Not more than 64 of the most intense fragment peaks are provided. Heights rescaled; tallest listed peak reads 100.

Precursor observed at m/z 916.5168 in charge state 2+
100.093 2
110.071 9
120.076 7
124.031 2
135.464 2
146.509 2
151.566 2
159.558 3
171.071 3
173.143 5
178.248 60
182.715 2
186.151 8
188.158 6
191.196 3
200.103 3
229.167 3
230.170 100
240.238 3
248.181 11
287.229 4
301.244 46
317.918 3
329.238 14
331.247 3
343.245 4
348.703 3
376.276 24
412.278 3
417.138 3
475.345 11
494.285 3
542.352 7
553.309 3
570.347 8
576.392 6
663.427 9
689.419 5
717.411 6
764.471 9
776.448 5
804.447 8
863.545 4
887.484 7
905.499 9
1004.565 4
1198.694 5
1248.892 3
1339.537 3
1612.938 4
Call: [TMT6plex]-VM[Oxidation]GTFSTVTSTVK[TMT6plex]
Confidence in the match: 99%
Monoisotopic mass: 1831.0167 Da
Precursor error: +1.3 ppm
Intensity explained: 58%
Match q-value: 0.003
Source protein: Signal recognition particle receptor subunit alpha (SRPRA, P08240)
Residues: 374-386
Order taken from the database: M2-T4, F5-T7
Marked peaks: 230.170 (whole tag) | 301.244 (a1) | 329.238 (b1) | 376.276 (y1) | 412.278 (b2-CH4SO) | 475.345 (y2) | 570.347 (b4-CH4SO) | 576.392 (y3) | 663.427 (y4) | 717.411 (b5-CH4SO) | 764.471 (y5) | 804.447 (b6-CH4SO) | 863.545 (y6) | 905.499 (b7-CH4SO) | 1004.565 (b8-CH4SO) | 1198.694 (y9)

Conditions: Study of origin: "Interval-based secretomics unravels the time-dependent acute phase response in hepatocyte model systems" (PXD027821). The sample was taken from Homo sapiens. Conditions of this sample: material: secretome (cell culture supernatant). Digestion of the proteins employed trypsin. The instrument used was Q Exactive.